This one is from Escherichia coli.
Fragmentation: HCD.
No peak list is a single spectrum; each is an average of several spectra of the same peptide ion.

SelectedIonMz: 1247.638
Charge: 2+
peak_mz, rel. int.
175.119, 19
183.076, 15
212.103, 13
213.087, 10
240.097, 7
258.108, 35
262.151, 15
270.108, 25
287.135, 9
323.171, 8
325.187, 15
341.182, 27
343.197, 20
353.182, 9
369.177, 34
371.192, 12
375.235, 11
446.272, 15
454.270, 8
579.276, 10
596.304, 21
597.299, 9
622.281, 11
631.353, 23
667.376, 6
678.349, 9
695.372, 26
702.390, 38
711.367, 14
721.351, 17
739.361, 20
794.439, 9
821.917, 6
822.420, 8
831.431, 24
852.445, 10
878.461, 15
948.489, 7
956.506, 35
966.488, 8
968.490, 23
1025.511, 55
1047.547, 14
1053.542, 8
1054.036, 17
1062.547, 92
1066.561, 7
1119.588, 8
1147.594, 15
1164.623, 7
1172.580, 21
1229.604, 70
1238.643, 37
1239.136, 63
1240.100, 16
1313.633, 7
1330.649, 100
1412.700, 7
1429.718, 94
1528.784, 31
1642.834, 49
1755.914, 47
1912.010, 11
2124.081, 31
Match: EAGLPDGVLNVVTGFGHEAGQALSR (confident)
Molecular formula: C108H172N32O36; Monoisotopic mass: 2493.2612 Da; Share of listed intensity explained: 88%; Order not fixed by the main ion series: E1-A2, P5-D6, G7-V8, G20-Q21
Fragment matches:
ion	m/z
y1	175.119
b2-H2O	183.076
int(PD)	213.087
b3-H2O	240.097
b3	258.108
y2	262.151
int(PDG)	270.108
a4	343.197
b4-H2O	353.182
int(PDGV)	369.177
b4	371.192
y3	375.235
y4	446.272
int(PDGVLN)	596.304
int(PDGVLN) isotope	597.299
b7-H2O	622.281
y6	631.353
y7	702.390
a8	711.367
b8-H2O	721.351
b8	739.361
y16++	821.917
y16++ isotope	822.420
y8	831.431
b9	852.445
y17++	878.461
y19++	956.506
b10	966.488
y9	968.490
y10	1025.511
b11-H2O	1047.547
y21-H2O++	1053.542
y21-NH3++	1054.036
y21++	1062.547
y23++	1147.594
b12	1164.623
y11	1172.580
y12	1229.604
p-H2O++	1238.643
p-H2O++ isotope	1239.136
y13-NH3	1313.633
y13	1330.649
y14-NH3	1412.700
y14	1429.718
y15	1528.784
y16	1642.834
y17	1755.914
y19	1912.010
y21	2124.081